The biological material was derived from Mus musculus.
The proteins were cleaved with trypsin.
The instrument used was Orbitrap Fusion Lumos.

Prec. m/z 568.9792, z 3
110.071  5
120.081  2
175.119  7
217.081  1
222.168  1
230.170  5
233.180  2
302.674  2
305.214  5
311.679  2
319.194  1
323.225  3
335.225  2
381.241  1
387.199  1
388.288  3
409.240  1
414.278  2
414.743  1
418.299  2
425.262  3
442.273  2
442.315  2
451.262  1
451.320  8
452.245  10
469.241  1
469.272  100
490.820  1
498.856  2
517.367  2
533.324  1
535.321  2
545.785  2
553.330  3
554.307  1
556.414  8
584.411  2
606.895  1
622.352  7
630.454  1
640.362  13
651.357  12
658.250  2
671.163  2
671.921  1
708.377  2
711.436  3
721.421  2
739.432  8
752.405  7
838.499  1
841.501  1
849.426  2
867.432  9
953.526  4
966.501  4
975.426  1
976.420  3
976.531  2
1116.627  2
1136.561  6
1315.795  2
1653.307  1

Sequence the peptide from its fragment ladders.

Precursor (3+) at m/z 568.9792: neutral mass 1703.916 Da.

Here is the y series, read from the C-terminus and starting from water plus a proton (19.018):
y1 175.119: +156.101 = R
y3 425.262: +250.143 = possibly H + L/I
y4 554.307: +129.045 = E
y5 651.357: +97.050 = P
y6 752.405: +101.048 = T
y7 867.432: +115.027 = D
y8 966.501: +99.069 = V
Remainder from the last y ion to MH+: 738.42 = a stretch that the mass alone does not identify

b ions: N-terminus first, starting mass one proton (1.007):
b2 553.330: +552.323 = possibly F + T, after taking off the terminal +304.21
b3 640.362: +87.032 = S
b4 739.432: +99.070 = V
b5 838.499: +99.067 = V
b6 953.526: +115.027 = D

Result: [552.323 Da]SVVDTPE[250.143 Da]R, incomplete where a mass is shown.

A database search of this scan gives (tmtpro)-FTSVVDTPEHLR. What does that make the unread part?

552.323 Da is (tmtpro)-FT, whose residues add up to 552.323.
250.143 Da is HL, whose residues add up to 250.143.
Calculated mass 1703.917 Da; observed 1703.916 Da.

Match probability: 0.99
Labelled peaks: imm. H = 110.07; imm. F = 120.08; y1 = 175.12; whole tag = 305.21; y3 = 425.26; b2-18 = 535.32; b2 = 553.33; y4 = 554.31; b3-18 = 622.35; b3 = 640.36; y5 = 651.36; a4 = 711.44; b4-18 = 721.42; b4 = 739.43; y6 = 752.41; b5 = 838.50; y7-18 = 849.43; y7 = 867.43; b6 = 953.53; y8 = 966.50